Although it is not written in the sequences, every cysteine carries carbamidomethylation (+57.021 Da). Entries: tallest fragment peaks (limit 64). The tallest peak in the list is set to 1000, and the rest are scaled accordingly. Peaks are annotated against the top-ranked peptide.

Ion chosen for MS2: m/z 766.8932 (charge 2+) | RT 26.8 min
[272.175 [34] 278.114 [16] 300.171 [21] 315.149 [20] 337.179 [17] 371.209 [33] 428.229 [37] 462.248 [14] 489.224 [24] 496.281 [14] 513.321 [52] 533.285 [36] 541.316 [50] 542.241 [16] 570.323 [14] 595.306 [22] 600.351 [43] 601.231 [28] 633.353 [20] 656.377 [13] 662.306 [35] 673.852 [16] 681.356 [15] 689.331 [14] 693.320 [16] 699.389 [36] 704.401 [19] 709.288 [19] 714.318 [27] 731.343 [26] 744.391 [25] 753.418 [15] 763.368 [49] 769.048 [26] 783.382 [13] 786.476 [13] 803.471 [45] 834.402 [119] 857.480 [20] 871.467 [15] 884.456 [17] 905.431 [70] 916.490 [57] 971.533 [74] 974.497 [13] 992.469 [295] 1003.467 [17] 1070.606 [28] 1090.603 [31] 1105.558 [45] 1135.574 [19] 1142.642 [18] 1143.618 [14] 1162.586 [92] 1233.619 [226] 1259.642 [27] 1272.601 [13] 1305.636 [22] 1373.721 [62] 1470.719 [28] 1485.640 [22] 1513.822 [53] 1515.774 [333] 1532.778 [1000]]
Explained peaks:
a2	272.18
b2	300.17
b3	371.21
b4	428.23
a5	513.32
b5	541.32
y5	662.31
y13(2+)	673.85
b7	699.39
y6	763.37
y7	834.40
b9	871.47
y8	905.43
y9	992.47
y10	1105.56
y11	1162.59
y12	1233.62
p	1532.78
Candidate: WLAGISAATEQETR
Match probability: 99%
Modifications: none
Chemical formula: C66H105N19O23
Calculated monoisotopic mass: 1531.7631 Da
Explained intensity: 61%
Order not fixed by the main ion series: E10-R14

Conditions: Biological source: Phytophthora nicotianae. The sample: material: zoospore flagella membrane fraction; time: zoospore stage; medium: V8 liquid medium, then 2% water agar for 7 days, zoospores released in water; extract: membrane-enriched (Mem-PER), SDS-PAGE gel band in-gel tryptic digest. Enzyme: trypsin. Source instrument: timsTOF Pro.